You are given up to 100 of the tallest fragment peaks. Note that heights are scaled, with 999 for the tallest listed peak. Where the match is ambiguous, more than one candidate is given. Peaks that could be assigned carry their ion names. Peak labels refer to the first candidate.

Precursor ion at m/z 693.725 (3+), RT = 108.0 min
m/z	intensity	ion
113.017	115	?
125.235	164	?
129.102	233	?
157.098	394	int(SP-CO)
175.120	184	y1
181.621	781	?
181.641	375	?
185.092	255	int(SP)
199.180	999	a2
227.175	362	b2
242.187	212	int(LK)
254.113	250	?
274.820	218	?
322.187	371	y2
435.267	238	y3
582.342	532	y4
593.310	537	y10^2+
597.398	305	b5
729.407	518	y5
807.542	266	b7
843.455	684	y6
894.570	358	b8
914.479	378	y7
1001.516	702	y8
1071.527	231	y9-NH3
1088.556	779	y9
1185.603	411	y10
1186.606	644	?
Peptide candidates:
  LILKEPISPSSANFFLFR [high, 99%]
Modified residues: none
Explained intensity: 76%
Cleavages seen: 13 of 17
Order not fixed by the main ion series: L3-E5, P6-I7

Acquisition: The sample originates from Arabidopsis thaliana. Sample conditions: genotype: DCS3 overexpression (HA tag); treatment: immunoprecipitation bait DCS3 (HA tag). Digested with trypsin. The instrument in this experiment was Orbitrap Fusion; ions were fragmented by HCD.